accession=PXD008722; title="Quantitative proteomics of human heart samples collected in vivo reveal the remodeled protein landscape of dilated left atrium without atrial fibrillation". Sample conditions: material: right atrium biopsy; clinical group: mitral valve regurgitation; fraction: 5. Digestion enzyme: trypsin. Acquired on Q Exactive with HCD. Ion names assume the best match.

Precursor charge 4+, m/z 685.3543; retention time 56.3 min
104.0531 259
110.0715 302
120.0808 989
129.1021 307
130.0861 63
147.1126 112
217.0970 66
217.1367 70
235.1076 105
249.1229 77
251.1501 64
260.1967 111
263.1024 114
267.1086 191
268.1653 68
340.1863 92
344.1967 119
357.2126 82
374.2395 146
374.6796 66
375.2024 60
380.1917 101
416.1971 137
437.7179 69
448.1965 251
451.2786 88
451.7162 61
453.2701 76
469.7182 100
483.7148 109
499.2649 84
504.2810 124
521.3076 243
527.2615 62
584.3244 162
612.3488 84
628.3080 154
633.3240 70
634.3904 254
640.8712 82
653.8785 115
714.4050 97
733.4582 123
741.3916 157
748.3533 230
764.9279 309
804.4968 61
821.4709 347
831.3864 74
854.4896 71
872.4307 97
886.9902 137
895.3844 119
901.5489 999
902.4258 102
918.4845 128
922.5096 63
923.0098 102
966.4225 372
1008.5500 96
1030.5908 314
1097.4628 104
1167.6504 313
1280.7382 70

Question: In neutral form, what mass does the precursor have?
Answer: In daltons, 2737.388, from (m/z − 1.00728) × 4.

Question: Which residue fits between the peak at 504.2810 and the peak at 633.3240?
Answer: The spacing of 129.0430 matches glutamate (E), whose residue mass is 129.0426.

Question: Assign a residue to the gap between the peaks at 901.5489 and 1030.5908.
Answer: The spacing comes out at 129.0419. That corresponds to glutamate (E), residue mass 129.0426.

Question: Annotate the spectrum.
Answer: y_1 +K (147.1126); y_2 +L (260.1967); y_3 +N (374.2395); y_4 +F (521.3076); y_5 +L (634.3904); y_6 +V (733.4582); y_7 +A (804.4968); y_8 +P (901.5489); y_8 2+ (451.2786); y_9 +E (1030.5908); y_10 +H (1167.6504); y_10 2+ (584.3244); y_11 +L (1280.7382); y_11 2+ (640.8712); y_12 2+ +F (714.4050); y_13 2+ +T (764.9279); y_14 2+ +L (821.4709); y_15 2+ +M (886.9902); y_16 2+ +A (922.5096); b_2 +FD (263.1024); b_4 +KI (504.2810); b_5 +E (633.3240); b_6 +D (748.3533); b_6 2+ (374.6796); b_7 +M(+15.99) (895.3844); b_7 2+ (448.1965); b_8 +A (966.4225); b_8 2+ (483.7148); b_9 +M (1097.4628); y_1-H2O (129.1021); y_1-NH3 (130.0861); y_3-NH3 (357.2126); b_7-CH4SO (831.3864); b_8-CH4SO (902.4258); a_2 (235.1076); int. TF (249.1229); int. LH (251.1501); int. HE (267.1086); int. PAV (268.1653); int. LFN (375.2024); int. LHE (380.1917); int. TFLH (499.2649); int. FLHE (527.2615); immonium M (104.0531); immonium H (110.0715); immonium F (120.0808); y_16 2+ isotope (923.0098)

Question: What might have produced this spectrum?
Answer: FDKIEDM(+15.99)AMLTFLHEPAVLFNLK, 0.99

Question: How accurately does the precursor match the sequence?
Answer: Error in ppm: +0.8 (calculated m/z 685.3538).

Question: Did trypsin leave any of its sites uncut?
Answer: Yes: after K3 (1 in all).

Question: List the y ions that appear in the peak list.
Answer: y1, y2, y3, y4, y5, y6, y7, y8, y9, y10, y11, y12, y13, y14, y15 and y16.